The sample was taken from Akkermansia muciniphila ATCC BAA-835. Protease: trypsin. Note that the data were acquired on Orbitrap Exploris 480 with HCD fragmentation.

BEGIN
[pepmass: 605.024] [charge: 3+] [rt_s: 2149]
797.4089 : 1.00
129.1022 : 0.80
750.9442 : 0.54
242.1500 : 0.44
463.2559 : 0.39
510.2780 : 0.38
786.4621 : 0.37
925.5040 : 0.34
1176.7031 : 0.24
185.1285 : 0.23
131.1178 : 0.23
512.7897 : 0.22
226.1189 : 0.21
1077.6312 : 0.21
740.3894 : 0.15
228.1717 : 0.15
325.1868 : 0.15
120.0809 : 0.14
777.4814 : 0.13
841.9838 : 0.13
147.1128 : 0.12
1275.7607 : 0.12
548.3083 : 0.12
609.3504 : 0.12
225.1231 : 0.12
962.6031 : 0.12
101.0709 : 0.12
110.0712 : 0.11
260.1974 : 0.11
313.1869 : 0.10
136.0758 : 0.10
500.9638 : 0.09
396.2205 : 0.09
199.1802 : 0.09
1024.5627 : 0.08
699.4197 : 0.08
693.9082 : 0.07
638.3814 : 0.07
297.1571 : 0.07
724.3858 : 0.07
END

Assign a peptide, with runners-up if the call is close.
IQAPQVVDGKSFVALLK
Probability correct: 99%

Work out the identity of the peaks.
101.0709 = Imm-Q, 120.0809 = Imm-F, 129.1022 = y1-H2O, 147.1128 = y1, 185.1285 = AL internal, 225.1231 = b2-NH3, 226.1189 = PQ internal, 242.1500 = b2, 260.1974 = y2, 297.1571 = QAP internal, 313.1869 = b3, 325.1868 = PQV internal, 500.9638 = y14+++, 510.2780 = b10-NH3++, 638.3814 = y12++, 693.9082 = y13-NH3++, 750.9442 = y14++, 777.4814 = y7, 786.4621 = y15++, 841.9838 = y16-NH3++, 962.6031 = y9, 1077.6312 = y10, 1176.7031 = y11, 1275.7607 = y12